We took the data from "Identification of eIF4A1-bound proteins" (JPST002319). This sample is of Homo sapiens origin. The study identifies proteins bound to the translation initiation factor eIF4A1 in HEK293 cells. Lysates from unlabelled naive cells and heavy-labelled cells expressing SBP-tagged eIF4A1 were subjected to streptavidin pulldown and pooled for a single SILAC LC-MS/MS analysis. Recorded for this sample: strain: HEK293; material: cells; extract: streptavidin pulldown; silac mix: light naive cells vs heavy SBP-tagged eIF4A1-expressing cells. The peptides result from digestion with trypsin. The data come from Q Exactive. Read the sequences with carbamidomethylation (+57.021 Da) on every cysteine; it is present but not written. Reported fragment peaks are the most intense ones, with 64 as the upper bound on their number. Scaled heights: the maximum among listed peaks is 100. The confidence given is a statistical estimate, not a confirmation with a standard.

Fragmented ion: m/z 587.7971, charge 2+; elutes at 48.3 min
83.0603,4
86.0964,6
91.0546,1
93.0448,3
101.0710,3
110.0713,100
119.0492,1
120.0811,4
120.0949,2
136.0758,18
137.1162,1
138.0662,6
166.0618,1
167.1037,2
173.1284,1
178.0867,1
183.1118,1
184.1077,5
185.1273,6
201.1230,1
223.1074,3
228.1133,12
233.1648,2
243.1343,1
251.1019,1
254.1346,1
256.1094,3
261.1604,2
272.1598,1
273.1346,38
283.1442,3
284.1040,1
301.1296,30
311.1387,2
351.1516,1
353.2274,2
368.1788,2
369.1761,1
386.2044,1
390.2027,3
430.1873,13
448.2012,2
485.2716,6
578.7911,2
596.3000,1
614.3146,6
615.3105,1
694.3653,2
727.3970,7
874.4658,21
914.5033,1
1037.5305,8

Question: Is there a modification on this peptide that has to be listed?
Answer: Yes. On the peptide: a heavy SILAC label on R9.

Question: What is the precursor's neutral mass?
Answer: (m/z − 1.00728) × 2 = 1173.580 Da.

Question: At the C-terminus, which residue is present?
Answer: Arginine [R].

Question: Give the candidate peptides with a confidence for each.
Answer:
1) HYFIEVNSR[Label:13C(6)15N(4)] - 0.99

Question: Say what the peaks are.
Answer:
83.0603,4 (none)
86.0964,6 (L/I immonium)
91.0546,1 (none)
93.0448,3 (none)
101.0710,3 (none)
110.0713,100 (H immonium)
119.0492,1 (none)
120.0811,4 (F immonium)
120.0949,2 (none)
136.0758,18 (Y immonium)
137.1162,1 (none)
138.0662,6 (none)
166.0618,1 (none)
167.1037,2 (none)
173.1284,1 (none)
178.0867,1 (none)
183.1118,1 (none)
184.1077,5 (none)
185.1273,6 (y1)
201.1230,1 (none)
223.1074,3 (none)
228.1133,12 (none)
233.1648,2 (internal FI-CO)
243.1343,1 (internal IE)
251.1019,1 (none)
254.1346,1 (none)
256.1094,3 (none)
261.1604,2 (internal FI)
272.1598,1 (y2)
273.1346,38 (a2)
283.1442,3 (internal YF-CO)
284.1040,1 (none)
301.1296,30 (b2)
311.1387,2 (internal YF)
351.1516,1 (none)
353.2274,2 (none)
368.1788,2 (none)
369.1761,1 (y3-NH3)
386.2044,1 (y3)
390.2027,3 (internal FIE)
430.1873,13 (b3-H2O)
448.2012,2 (b3)
485.2716,6 (y4)
578.7911,2 (precursor-H2O 2+)
596.3000,1 (y5-H2O)
614.3146,6 (y5)
615.3105,1 (none)
694.3653,2 (none)
727.3970,7 (y6)
874.4658,21 (y7)
914.5033,1 (none)
1037.5305,8 (y8)

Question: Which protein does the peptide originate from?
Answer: Pyruvate carboxylase, mitochondrial (PC, P11498), residues 320 to 328.

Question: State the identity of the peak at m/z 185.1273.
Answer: Assignment for m/z 185.1273: y1, i.e. the last residue (R), charge 1+.